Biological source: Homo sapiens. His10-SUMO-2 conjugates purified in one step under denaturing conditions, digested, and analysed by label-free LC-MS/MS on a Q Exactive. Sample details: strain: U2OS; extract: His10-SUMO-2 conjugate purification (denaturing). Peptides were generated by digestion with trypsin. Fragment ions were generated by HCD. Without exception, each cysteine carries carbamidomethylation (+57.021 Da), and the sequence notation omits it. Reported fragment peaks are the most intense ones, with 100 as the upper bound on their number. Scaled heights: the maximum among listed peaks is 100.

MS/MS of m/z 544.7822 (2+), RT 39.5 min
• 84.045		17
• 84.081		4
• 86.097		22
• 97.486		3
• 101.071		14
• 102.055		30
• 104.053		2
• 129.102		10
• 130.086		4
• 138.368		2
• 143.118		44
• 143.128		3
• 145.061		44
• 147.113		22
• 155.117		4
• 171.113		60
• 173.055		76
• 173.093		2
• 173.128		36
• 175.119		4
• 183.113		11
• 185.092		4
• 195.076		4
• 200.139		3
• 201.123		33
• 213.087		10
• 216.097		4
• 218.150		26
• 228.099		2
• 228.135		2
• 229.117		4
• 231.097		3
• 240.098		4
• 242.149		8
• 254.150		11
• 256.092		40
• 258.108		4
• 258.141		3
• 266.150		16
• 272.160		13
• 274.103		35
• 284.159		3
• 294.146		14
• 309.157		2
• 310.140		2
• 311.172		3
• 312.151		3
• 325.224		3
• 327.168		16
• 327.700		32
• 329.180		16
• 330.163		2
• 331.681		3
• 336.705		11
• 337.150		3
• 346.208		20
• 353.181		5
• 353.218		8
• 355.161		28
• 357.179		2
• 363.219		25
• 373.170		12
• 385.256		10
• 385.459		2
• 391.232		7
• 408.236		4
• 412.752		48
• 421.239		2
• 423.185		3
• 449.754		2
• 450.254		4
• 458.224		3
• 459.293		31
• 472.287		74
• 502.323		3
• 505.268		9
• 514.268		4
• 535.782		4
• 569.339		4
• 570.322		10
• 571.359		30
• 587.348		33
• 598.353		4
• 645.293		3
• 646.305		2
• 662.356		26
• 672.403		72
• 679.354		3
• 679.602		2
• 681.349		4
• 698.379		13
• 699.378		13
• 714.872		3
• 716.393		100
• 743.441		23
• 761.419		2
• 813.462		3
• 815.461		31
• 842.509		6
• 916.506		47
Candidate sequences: {"(carb)-ETVEQLQAK": "very high"}
Modifications: carbamylation on the N-terminus
Calculated mass: 1087.5510 Da
Mass error: -1.0 ppm
Explained intensity: 51%
Bonds covered: 8 of 8
Protein: Protein FAM76B (FAM76B, Q5HYJ3)
Observed mass: 1087.550 Da
Peak annotations: y1 147.113, y2 218.150, y3 346.208, y4 459.293, y5 587.348, y6 716.393, y7 815.461, y7++ 408.236, y8 916.506, b1 173.055, b2 274.103, b3 373.170, y1-H2O 129.102, y1-NH3 130.086, y2-H2O 200.139, y2-NH3 201.123, y3-NH3 329.180, y5-NH3 570.322, y6-H2O 698.379, y8-H2O++ 449.754, b2-H2O 256.092, b3-H2O 355.161, a1 145.061, precursor-H2O++ 535.782, int VE 229.117, int EQ-H2O 240.098, int QL 242.149, int EQ 258.108, int TVE 330.163, int VEQ 357.179, int TVEQ 458.224, immonium E-H2O 84.045, immonium K-NH3 84.081, immonium L/I 86.097, immonium Q 101.071, immonium E 102.055